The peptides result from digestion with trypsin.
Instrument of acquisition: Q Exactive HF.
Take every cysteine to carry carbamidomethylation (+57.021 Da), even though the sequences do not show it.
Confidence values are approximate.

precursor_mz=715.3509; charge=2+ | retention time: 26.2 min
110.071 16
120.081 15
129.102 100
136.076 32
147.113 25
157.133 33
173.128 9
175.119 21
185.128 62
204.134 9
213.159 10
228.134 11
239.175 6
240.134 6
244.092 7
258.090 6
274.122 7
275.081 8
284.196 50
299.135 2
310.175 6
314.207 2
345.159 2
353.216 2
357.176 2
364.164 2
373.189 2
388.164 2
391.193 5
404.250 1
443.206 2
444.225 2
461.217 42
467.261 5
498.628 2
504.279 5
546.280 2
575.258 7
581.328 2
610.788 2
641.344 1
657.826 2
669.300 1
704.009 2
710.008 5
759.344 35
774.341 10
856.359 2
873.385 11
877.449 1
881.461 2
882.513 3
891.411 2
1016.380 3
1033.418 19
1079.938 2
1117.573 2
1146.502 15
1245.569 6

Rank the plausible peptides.
- ALVLCNPSNPCGK (confident, 99%)

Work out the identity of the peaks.
129.102 is y1-H2O | 147.113 is y1 | 157.133 is a2 | 185.128 is b2 | 204.134 is y2 | 213.159 is int LV | 258.090 is int PC | 274.122 is int LC | 275.081 is int CN | 284.196 is b3 | 299.135 is int NPS | 364.164 is y3 | 373.189 is int VLC | 388.164 is int LCN | 443.206 is y4-H2O | 461.217 is y4 | 575.258 is y5 | 759.344 is y7 | 856.359 is y8-NH3 | 873.385 is y8 | 1033.418 is y9 | 1146.502 is y10 | 1245.569 is y11

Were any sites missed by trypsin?
No, none.